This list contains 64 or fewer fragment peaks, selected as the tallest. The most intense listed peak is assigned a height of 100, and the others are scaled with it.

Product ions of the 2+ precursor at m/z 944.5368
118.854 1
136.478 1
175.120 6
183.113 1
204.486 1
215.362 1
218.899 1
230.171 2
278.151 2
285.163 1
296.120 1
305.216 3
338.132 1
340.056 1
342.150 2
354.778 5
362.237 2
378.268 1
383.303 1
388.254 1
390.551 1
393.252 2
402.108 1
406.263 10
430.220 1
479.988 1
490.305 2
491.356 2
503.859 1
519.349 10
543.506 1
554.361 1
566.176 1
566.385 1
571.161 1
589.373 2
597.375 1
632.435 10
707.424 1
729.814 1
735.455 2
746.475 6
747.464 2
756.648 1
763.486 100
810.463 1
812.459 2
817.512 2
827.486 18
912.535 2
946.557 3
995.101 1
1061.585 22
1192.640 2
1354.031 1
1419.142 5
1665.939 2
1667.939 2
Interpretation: [+304.2071]-TLINAEDPPM[+15.9949]IVVR
Assignment confidence: almost certain
Modifications: a TMTpro tag on the N-terminus and oxidation on M10
Formula: C77[13C]7H143N19[15N]2O25S
Theoretical neutral mass: 1887.0460 Da
Mass error: +6.9 ppm
Matched intensity: 76%
Bonds covered: 8 of 13
Source protein: Ras GTPase-activating-like protein IQGAP1 (Iqgap1, Q9JKF1)
Taxon: Mus musculus
Measured neutral mass: 1887.059 Da
Peak annotations: y(1) 175.120, cleaved tag 305.216, internal PPM[+15.9949] 342.150, a(1) 378.268, b(1) 406.263, a(2) 491.356, b(2) 519.349, b(3) 632.435, b(4) 746.475, y(7)-CH4SO 763.486, y(7)-NH3 810.463, b(5) 817.512, y(7) 827.486, prec-CH4SO 2+ 912.535, b(6) 946.557, b(7) 1061.585, y(11)-CH4SO 1192.640

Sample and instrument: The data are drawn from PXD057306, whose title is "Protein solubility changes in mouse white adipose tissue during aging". The origin of the sample is Mus musculus. The study examines how protein solubility (the insoluble proteome) changes in mouse white adipose tissue with aging. Soluble and insoluble tissue fractions were labeled with 18-plex TMT, pooled into one mix, and analyzed as a series of basic pH reverse phase fractions. Experimental condition: run type: fraction series; material: white adipose tissue; fraction: basic pH reverse phase fraction 34. The peptides result from digestion with trypsin. Setup: Q Exactive HF, HCD.